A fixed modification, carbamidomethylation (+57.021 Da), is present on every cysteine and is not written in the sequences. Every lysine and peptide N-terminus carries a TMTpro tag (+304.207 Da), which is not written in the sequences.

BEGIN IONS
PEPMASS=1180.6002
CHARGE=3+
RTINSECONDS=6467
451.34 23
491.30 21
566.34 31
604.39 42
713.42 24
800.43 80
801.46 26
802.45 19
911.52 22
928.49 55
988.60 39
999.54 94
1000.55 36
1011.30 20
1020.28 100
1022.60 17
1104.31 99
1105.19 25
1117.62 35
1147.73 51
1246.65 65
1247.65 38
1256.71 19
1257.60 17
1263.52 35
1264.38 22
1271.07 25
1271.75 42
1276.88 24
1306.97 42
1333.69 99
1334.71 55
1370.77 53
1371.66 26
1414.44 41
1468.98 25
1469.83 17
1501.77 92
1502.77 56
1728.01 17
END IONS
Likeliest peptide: ADLPTWEESPAPTLEEVNAWAQSFDK (0.99)
Elemental formula: C148[13C]14H241N33[15N]4O51 | Monoisotopic mass: 3538.7753 Da | Precursor error: +1.0 ppm | Backbone bonds with an ion: 17 of 25 | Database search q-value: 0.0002 | From protein: Regulator of G-protein signaling 20 (RGS20, O76081) | Protein positions: 240-265 | Species: Homo sapiens | Observed mass: 3538.779 Da
Fragment matches: 1020.28: y_15++, 1333.69: b_9, 1104.31: y_17++, 999.54: y_6, 1501.77: b_11, 800.43: y_4, 1246.65: b_8, 1502.77: b_11 iso1, 1334.71: b_9 iso1, 928.49: y_5, 1370.77: y_9, 1147.73: y_18++, 1306.97: b_21++, 604.39: b_3, 1414.44: b_23++, 988.60: b_6, 1247.65: b_8 iso1, 1000.55: y_6 iso1, 1117.62: b_7, 566.34: y_2, 1371.66: y_9 iso1, 801.46: y_4 iso1, 1271.07: b_20++, 1468.98: y_23++, 713.42: y_3, 1276.88: y_20++, 451.34: y_1, 911.52: y_5-NH3, 491.30: b_2, 1256.71: y_8, 1257.60: y_8 iso1, 1469.83: y_10, 1728.01: y_12

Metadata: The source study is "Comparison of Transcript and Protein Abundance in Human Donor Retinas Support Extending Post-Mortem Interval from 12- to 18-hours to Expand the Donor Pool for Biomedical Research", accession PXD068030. Sample origin: Homo sapiens. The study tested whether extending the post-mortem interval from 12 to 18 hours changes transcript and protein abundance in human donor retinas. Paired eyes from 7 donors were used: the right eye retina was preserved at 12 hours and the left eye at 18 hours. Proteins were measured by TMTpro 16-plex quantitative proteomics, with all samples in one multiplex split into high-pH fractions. Sample details: material: retina (macular punch inferior to fovea); mixed in multiplex: post-mortem interval 12 h and 18 h, 7 donors; fraction: high pH fraction 27% acetonitrile. Digest: trypsin. Tandem mass spectra were obtained on Orbitrap Eclipse by means of CID fragmentation. Low-resolution MS/MS; allow 0.5 m/z on fragment masses.